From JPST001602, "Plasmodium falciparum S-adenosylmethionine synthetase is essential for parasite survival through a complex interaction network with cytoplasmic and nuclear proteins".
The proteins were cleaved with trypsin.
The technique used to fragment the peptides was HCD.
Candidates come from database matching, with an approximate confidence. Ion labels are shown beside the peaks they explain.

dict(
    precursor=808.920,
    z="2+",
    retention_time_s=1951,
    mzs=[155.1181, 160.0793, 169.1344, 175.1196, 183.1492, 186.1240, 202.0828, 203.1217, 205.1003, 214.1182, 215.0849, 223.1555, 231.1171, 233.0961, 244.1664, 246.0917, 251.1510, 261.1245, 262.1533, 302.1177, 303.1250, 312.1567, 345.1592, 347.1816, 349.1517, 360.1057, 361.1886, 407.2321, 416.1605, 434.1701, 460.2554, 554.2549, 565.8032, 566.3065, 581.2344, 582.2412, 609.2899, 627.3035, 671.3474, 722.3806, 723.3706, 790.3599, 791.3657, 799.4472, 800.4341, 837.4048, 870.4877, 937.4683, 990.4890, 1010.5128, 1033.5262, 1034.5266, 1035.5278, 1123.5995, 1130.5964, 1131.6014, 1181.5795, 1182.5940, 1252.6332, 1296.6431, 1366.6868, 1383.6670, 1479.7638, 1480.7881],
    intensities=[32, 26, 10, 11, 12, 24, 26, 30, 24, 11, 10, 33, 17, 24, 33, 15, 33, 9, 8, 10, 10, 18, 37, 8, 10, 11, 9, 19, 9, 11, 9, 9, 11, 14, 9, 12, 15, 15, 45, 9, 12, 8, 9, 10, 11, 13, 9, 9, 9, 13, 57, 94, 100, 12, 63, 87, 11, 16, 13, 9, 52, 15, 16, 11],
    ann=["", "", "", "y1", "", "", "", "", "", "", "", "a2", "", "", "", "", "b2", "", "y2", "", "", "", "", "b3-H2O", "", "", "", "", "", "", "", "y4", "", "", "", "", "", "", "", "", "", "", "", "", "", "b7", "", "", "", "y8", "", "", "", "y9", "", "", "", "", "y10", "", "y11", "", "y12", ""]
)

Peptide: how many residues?
Peptide length = 13 residues.

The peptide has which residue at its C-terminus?
It is arginine (R).

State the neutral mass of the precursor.
1615.825 Da, the result of (m/z minus 1.00728) times 2.

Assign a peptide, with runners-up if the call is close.
1. HLNELETIIYESR | 99%